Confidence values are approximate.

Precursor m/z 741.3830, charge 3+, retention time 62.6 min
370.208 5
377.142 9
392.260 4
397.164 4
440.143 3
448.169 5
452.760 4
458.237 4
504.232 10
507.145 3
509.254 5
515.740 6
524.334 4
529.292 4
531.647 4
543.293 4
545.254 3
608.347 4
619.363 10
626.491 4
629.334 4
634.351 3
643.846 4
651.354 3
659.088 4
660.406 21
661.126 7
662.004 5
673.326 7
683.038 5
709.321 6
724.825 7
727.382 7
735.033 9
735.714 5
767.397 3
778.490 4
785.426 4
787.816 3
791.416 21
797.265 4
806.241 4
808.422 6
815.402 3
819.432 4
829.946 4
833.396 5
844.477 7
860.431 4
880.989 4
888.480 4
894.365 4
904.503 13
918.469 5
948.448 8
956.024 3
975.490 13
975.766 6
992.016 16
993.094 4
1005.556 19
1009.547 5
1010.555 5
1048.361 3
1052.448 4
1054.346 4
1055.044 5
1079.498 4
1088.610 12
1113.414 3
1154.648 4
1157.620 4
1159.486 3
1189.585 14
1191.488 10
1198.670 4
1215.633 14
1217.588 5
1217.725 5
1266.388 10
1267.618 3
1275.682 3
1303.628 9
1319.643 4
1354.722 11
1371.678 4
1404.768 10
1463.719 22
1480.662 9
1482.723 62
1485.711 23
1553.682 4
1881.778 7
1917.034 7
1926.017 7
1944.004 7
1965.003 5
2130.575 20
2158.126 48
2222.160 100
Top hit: LQGGKDFNM(+15.99)PLTISSLKDGGK
Conf.: very likely, 90%
Next best: none in contention
Molecular formula: C96H160N26O32S
Monoisotopic mass: 2221.1413 Da
Backbone bonds with an ion: 6 of 20
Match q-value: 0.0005
Protein match: PDZ and LIM domain protein 5 (PDLIM5, Q96HC4)
Taxon: Homo sapiens
Measured neutral mass: 2221.127 Da
Fragment annotation: 452.76 -> y9(2+) | 504.23 -> b9(2+) | 608.35 -> y12(2+) | 735.71 -> parent-NH3(3+) | 791.42 -> y8 | 860.43 -> b8 | 904.50 -> y9 | 1005.56 -> y10 | 1055.04 -> y20(2+) | 1198.67 -> y12-NH3 | 1217.59 -> b11 | 1944.00 -> b18-H2O

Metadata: The sample is from Homo sapiens. Sample conditions: material: esophageal biopsy. Proteolysis was carried out with trypsin. Acquired on timsTOF Pro 2.